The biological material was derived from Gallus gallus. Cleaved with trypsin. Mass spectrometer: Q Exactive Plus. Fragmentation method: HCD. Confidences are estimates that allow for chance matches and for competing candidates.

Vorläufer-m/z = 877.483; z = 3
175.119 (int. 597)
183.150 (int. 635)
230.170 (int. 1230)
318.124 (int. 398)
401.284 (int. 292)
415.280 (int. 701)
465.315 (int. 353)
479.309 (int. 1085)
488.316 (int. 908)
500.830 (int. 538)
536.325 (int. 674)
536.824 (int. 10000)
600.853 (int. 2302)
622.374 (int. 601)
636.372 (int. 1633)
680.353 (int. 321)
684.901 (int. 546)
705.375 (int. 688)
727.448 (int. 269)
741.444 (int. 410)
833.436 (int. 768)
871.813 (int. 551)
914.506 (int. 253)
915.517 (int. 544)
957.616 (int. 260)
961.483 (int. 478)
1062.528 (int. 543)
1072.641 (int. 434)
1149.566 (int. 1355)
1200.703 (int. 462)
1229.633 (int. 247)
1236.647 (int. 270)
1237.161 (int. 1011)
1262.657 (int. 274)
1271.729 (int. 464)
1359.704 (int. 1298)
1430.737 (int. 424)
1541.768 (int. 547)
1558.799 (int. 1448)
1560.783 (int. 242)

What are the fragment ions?
mz,ion
175.119,y1
230.170,cleaved tag
318.124,y2-NH3
415.280,b3²⁺
479.309,b4²⁺
536.824,b5²⁺
600.853,b6²⁺
636.372,b7²⁺
680.353,y12²⁺
684.901,b8²⁺
705.375,y6
741.444,b9²⁺
833.436,y7
871.813,precursor-NH3³⁺
957.616,b4
961.483,y8
1062.528,y9
1072.641,b5
1149.566,y10
1200.703,b6
1262.657,y11
1271.729,b7
1359.704,y12
1430.737,y13
1541.768,y14-NH3
1558.799,y14

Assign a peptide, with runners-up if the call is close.
1. (tmt)-LK(tmt)EQN(deam)QAPISTQQGLSLC(cam)R (prob. 0.99)